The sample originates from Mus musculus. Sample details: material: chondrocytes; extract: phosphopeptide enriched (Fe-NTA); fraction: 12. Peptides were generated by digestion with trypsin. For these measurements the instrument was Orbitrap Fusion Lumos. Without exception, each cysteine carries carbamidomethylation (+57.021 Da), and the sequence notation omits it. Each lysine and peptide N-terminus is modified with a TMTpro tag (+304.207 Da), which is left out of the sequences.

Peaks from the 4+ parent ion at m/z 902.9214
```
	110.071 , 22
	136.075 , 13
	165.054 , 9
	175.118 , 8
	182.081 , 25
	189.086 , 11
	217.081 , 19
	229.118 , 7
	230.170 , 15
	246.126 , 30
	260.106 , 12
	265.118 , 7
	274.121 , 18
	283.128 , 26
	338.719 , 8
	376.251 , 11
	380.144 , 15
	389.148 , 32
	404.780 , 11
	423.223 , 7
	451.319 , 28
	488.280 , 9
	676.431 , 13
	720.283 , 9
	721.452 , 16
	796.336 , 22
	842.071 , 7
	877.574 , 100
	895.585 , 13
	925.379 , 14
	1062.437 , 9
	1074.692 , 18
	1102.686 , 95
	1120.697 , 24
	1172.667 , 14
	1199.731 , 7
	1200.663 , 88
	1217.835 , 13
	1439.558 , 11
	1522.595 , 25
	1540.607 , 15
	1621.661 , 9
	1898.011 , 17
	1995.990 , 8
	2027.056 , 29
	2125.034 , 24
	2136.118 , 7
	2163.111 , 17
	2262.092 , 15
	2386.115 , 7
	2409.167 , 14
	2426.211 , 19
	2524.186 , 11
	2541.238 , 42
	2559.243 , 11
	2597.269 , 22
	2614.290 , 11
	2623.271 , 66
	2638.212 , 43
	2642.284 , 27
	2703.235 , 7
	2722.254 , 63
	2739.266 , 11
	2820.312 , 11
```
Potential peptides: {"AKS(ph)PQPPVEEEDEHFDDTVVCLDTY": "99%"}
Molecular formula: C142[13C]14H237N32[15N]4O57PS
Precursor mass error: +0.1 ppm
Bonds covered: 11 of 24
Source protein: Heterogeneous nuclear ribonucleoprotein U (Hnrnpu, Q8VEK3)
Residues: 245-269
Neutral mass: 3607.656 Da
Residues the ladder does not order: P4-Q5, P6-D12, D17-D23
Interpreted peaks: 877.574 is b3-H3PO4+, 1102.686 is b5-H3PO4+, 1200.663 is b5+, 2722.254 is b18-H2O+, 2541.238 is b17-H3PO4+, 389.148 is int CLD, 246.126 is int CL-CO, 2027.056 is b13-H3PO4+, 2642.284 is b18-H3PO4+, 283.128 is y2+, 182.081 is y1+, 2125.034 is b13+, 110.071 is imm(H), 217.081 is int DT, 2426.211 is b16-H3PO4+, 274.121 is int CL, 1898.011 is b12-H3PO4+, 2262.092 is b14+, 380.144 is y3-H2O+, 1172.667 is a5+, 2409.167 is b15+, 136.075 is imm(Y), 260.106 is int VC, 376.251 is b1+, 189.086 is int DT-CO, 404.780 is b2++, 2524.186 is b16+, 488.280 is b3++, 1995.990 is b12+, 265.118 is y2-H2O+, 842.071 is b16+++, 1199.731 is b6-H3PO4+, 229.118 is int VE, 423.223 is int PPVE